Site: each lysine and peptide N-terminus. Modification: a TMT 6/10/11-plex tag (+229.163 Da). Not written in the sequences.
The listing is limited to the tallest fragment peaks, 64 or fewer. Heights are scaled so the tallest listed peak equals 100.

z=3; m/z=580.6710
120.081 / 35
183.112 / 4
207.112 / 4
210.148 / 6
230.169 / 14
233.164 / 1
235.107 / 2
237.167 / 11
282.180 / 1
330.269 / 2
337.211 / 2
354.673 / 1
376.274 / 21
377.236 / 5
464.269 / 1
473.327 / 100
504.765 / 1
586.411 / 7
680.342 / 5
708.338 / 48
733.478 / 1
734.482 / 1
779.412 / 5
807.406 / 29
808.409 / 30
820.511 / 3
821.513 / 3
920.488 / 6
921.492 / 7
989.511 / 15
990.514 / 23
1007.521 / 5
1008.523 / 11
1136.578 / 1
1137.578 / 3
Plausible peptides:
1. FSDEVLSFLPK - 99%
Calculated monoisotopic mass: 1738.9911 Da
Bonds covered: 9 of 10
Residues whose order the peaks leave open: D3-E4
Matched peaks: y_1 (376.274) | y_2 (473.327) | y_2^2+ (237.167) | y_3 (586.411) | y_4 (733.478) | y_5 (820.511) | b_1 (377.236) | b_2 (464.269) | b_4 (708.338) | b_5 (807.406) | b_6 (920.488) | b_7 (1007.521) | b_7-18 (989.511) | b_8-18 (1136.578) | a_4 (680.342) | a_5 (779.412) | internal-SF-28 (207.112) | internal-SF (235.107) | imm. F (120.081) | whole tag (230.169) | b_6 isotope (921.492)

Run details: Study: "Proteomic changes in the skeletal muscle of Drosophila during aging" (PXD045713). The analysed material came from Drosophila melanogaster. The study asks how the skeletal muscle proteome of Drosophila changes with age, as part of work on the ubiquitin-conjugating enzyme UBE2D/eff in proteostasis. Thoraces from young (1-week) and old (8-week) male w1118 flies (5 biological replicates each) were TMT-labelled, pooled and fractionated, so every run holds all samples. The sample: run type: fraction series; strain: w1118; material: thorax (skeletal muscle), male; mixed conditions: age 1 week and 8 weeks; fraction: 4. The enzyme used for digestion was trypsin. Spectra from Orbitrap Fusion, fragmentation method HCD.